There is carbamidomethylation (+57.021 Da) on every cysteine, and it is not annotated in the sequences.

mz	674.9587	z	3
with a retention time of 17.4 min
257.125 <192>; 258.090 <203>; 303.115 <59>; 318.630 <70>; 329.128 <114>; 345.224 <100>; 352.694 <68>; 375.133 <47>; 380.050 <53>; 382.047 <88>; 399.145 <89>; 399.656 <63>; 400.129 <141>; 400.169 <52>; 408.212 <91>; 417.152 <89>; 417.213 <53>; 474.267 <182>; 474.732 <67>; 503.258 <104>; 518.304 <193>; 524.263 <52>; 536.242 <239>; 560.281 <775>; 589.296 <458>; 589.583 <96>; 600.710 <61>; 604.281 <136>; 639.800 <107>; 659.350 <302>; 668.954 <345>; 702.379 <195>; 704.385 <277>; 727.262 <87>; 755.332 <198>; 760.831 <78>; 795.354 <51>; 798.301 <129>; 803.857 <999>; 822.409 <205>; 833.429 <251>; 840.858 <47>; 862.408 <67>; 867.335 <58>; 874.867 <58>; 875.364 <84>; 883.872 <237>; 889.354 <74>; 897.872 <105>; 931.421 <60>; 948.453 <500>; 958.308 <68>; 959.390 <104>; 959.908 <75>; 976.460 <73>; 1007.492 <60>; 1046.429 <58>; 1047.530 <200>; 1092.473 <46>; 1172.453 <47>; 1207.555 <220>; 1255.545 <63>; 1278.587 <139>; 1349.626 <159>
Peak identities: [(518.304, "y4"), (704.385, "y5 +W"), (352.694, "y5(2+)"), (833.429, "y6 +E"), (417.213, "y6(2+)"), (948.453, "y7 +D"), (474.732, "y7(2+)"), (1047.530, "y8 +V"), (524.263, "y8(2+)"), (1207.555, "y9 +C"), (604.281, "y9(2+)"), (1278.587, "y10 +A"), (639.800, "y10(2+)"), (1349.626, "y11 +A"), (755.332, "y12(2+) +C"), (803.857, "y13(2+) +P"), (536.242, "y13(3+)"), (883.872, "y14(2+) +C"), (589.583, "y14(3+)"), (257.125, "b2 +QQ"), (417.152, "b3 +C"), (408.212, "y6-H2O(2+)"), (931.421, "y7-NH3"), (795.354, "y13-NH3(2+)"), (874.867, "y14-H2O(2+)"), (875.364, "y14-NH3(2+)"), (399.145, "b3-H2O"), (400.129, "b3-NH3"), (727.262, "b6-H2O"), (798.301, "b7-H2O"), (668.954, "p-H2O(3+)"), (258.090, "internal CP"), (329.128, "internal PCA"), (375.133, "internal CVD")]
Peptide call: QQCPCAACVDEWTNKR - almost certain, 99%
PTMs: only the fixed ones; Formula: C81H127N27O28S3; Share of listed intensity explained: 61%; Cleavages seen: 11 of 15; Observed mass: 2021.854 Da

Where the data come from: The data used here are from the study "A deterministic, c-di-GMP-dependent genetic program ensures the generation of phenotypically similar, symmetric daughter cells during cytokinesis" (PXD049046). The material is from Myxococcus xanthus. Recorded for this sample: material: cells; treatment: biotin 100 µM and cephalexin 35 µg/ml; time: 4 h; medium: 1% CTT liquid medium; extract: streptavidin enrichment of biotinylated proteins, on-bead tryptic digest. Cleaved with trypsin. MS instrument: Orbitrap Exploris 480 | fragmentation: HCD.